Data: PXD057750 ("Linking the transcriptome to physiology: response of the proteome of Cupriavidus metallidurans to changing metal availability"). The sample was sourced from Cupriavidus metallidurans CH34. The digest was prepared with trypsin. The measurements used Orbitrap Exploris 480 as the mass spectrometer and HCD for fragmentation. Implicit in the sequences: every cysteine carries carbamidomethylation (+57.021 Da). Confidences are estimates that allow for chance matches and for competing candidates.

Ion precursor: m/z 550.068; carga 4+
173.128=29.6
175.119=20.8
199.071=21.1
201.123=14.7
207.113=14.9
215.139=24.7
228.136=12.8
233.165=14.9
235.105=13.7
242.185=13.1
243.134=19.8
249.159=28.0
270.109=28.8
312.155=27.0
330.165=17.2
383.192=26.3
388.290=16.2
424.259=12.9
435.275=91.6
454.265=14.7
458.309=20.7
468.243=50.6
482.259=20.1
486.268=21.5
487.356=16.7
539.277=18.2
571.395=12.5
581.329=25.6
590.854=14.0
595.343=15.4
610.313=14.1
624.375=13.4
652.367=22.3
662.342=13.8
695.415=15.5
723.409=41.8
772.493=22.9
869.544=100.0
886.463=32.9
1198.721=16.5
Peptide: [Glu->pyro-Glu]-ELKDIAAYIESLPGDLVLKK (55%)
Precursor neutral mass: 2196.243 Da
Peak annotations: [(388.290, "y3+"), (487.356, "y4+"), (772.493, "y7+"), (869.544, "y8+"), (435.275, "y8++"), (468.243, "b4+"), (581.329, "b5+"), (652.367, "b6+"), (723.409, "b7+"), (886.463, "b8+"), (590.854, "y11-H2O++"), (207.113, "b2-H2O+"), (624.375, "a6+"), (173.128, "internal-SL-CO"), (201.123, "internal-SL"), (215.139, "internal-IE-CO"), (235.105, "internal-AY"), (242.185, "internal-LK"), (243.134, "internal-IE"), (270.109, "internal-PGD"), (312.155, "internal-IES-H2O"), (330.165, "internal-IES"), (383.192, "internal-LPGD"), (482.259, "internal-PGDLV"), (595.343, "internal-PGDLVL")]